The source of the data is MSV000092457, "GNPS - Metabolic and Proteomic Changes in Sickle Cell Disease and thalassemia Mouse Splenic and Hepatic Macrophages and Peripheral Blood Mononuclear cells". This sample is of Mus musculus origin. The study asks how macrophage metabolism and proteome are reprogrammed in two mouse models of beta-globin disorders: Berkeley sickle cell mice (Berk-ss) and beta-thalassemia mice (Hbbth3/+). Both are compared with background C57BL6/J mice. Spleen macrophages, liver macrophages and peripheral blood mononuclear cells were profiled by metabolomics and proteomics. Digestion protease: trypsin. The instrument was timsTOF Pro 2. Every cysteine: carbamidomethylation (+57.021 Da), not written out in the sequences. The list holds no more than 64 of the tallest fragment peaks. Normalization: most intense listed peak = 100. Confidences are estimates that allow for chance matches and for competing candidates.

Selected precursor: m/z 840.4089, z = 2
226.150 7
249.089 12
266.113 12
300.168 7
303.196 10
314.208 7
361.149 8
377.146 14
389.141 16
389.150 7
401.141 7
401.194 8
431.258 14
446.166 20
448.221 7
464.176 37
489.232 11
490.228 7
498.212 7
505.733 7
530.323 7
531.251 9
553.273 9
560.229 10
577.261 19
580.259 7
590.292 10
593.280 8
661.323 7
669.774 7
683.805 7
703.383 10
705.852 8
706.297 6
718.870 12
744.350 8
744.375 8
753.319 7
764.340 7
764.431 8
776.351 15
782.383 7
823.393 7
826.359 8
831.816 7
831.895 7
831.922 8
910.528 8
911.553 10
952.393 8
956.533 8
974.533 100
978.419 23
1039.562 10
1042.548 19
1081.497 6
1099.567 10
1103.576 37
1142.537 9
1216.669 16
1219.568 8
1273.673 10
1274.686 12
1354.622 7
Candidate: ENYGIEPTM(ox)VVQGVK 99%
Calculated monoisotopic mass: 1678.8236 Da
Error: -12.1 ppm
Cleavages seen: 8 of 14
Organism: Mus musculus
Observed mass: 1678.803 Da
Matched peaks: 249.089 [internal-TM(ox)], 303.196 [y3], 389.150 [b3-H2O], 431.258 [y4], 446.166 [b4-H2O], 464.176 [b4], 530.323 [y5], 560.229 [b5-NH3], 577.261 [b5], 706.297 [b6], 718.870 [y13^2], 831.895 [precursor-NH3^2], 910.528 [y9-CH4SO], 956.533 [y9-H2O], 974.533 [y9], 1103.576 [y10], 1216.669 [y11], 1273.673 [y12], 1274.686 [y12 M+1]